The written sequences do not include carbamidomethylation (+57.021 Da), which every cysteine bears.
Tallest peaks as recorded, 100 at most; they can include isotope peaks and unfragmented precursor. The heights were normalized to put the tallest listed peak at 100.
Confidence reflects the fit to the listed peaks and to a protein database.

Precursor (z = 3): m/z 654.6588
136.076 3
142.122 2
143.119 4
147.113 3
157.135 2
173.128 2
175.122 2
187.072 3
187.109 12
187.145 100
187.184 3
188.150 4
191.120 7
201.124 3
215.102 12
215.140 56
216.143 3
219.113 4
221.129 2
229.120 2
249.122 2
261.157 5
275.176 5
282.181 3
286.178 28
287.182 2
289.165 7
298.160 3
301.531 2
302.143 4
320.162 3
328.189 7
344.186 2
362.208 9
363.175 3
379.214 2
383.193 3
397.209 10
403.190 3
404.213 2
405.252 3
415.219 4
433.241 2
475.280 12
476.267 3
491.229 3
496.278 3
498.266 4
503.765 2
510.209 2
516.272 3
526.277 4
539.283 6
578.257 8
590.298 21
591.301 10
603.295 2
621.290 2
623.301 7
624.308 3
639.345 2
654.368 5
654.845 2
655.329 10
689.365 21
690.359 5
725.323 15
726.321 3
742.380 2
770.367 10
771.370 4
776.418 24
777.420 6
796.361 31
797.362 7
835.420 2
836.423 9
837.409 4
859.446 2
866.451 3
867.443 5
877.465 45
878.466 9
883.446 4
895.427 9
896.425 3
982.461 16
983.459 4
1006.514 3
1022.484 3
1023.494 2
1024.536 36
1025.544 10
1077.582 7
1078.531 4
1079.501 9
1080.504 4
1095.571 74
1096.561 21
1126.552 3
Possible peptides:
- M[Oxidation]PHQLFIGGEFVDAEGAK, probability 0.90
Modified residues: oxidation on M1
Formula: C88H132N22O27S
Monoisotopic mass: 1960.9353 Da
Error: +9.8 ppm
Intensity explained: 9%
From protein: Cytosolic 10-formyltetrahydrofolate dehydrogenase (ALDH1L1, O75891)
Location: 420-437
Neutral mass: 1960.955 Da
Peaks accounted for: 147.113 y1, 201.124 y2-NH3, 229.120 y5-H2O^2+, 275.176 y3, 404.213 y4, 510.209 b4, 623.301 b5, 624.308 b5 isotope, 770.367 b6, 771.370 b6 isotope, 836.423 y8, 859.446 y16^2+, 883.446 b7, 1022.484 y10, 1023.494 y10 isotope, 1079.501 y11, 1080.504 y11 isotope, 1126.552 b10
Likely interfering peptide: DVLSVAFSSDNR [z=2] - 215.102 b2, 328.189 b3, 415.219 b4, 578.257 y5, 725.323 y6, 796.361 y7, 895.427 y8, 982.461 y9

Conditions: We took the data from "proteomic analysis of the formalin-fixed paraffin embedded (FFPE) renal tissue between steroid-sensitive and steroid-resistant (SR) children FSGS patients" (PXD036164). The biological source of the sample is Homo sapiens. The sample: material: kidney biopsy, formalin-fixed paraffin-embedded; clinical group: focal segmental glomerulosclerosis (children). The enzyme used for digestion was trypsin. The instrument was Q Exactive HF, and the fragmentation method was HCD.